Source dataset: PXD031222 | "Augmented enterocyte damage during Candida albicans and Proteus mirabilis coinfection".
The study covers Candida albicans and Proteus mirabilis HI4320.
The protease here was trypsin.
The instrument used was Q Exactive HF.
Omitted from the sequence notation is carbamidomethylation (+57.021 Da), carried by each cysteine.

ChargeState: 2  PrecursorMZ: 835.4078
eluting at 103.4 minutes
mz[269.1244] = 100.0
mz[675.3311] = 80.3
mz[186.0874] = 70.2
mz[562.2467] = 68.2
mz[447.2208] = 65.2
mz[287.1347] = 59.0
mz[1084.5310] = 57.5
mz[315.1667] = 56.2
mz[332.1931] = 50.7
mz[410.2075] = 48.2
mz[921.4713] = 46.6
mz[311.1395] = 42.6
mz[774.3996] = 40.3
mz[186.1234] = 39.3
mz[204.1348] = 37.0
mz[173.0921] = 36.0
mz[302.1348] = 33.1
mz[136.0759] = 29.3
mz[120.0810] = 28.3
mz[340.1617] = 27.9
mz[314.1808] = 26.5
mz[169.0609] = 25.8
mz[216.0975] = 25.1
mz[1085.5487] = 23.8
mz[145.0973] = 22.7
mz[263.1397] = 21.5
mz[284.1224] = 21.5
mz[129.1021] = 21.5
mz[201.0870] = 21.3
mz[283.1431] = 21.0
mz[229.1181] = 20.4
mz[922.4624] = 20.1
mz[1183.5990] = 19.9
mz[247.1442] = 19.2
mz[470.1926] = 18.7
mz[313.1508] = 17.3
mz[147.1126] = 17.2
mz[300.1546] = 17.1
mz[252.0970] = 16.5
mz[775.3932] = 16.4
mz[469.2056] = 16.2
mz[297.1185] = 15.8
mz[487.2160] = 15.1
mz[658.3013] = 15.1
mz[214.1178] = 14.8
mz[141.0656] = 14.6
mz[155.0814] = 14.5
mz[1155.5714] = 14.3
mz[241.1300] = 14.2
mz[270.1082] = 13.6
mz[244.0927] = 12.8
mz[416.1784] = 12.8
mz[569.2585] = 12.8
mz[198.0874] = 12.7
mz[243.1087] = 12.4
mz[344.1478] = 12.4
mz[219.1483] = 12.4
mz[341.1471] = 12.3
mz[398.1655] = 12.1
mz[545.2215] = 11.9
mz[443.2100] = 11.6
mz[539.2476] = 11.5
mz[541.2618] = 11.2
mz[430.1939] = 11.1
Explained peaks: imm. F 120.0810 | y1-H2O 129.1021 | imm. Y 136.0759 | internal-TA-CO 145.0973 | y1 147.1126 | internal-TA-H2O 155.0814 | b2-NH3 169.0609 | internal-TA 173.0921 | b2 186.0874 | y2-H2O 186.1234 | internal-NT-H2O 198.0874 | internal-AE 201.0870 | y2 204.1348 | internal-NT 216.0975 | internal-FV-CO 219.1483 | internal-EV 229.1181 | internal-DQ 244.0927 | internal-FV 247.1442 | internal-VY 263.1397 | b3-H2O 269.1244 | b3-NH3 270.1082 | internal-YF-CO 283.1431 | internal-TAE-H2O 284.1224 | b3 287.1347 | internal-AEV 300.1546 | internal-TAE 302.1348 | internal-YF 311.1395 | y3-H2O 314.1808 | y3-NH3 315.1667 | y3 332.1931 | b4-H2O 340.1617 | b4-NH3 341.1471 | internal-LDD 344.1478 | internal-VYF 410.2075 | internal-NTAE 416.1784 | y4-NH3 430.1939 | y4 447.2208 | b5-H2O 469.2056 | b5-NH3 470.1926 | b5 487.2160 | internal-EVYF 539.2476 | y5-NH3 545.2215 | y5 562.2467 | b6-NH3 569.2585 | y6-NH3 658.3013 | y6 675.3311 | y7 774.3996 | y8 921.4713 | y9 1084.5310 | y10 1183.5990
Hits: {"ANTAEVYFVLDDQGK": "99%"}
Molecular formula: C74H112N18O26; Intensity explained: 88%; Bonds covered: 12 of 14; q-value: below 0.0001; Protein match: Na(+)-translocating NADH-quinone reductase subunit C (nqrC, B4EUT6); Location: 122-136; Species: Proteus mirabilis; Measured neutral mass: 1668.801 Da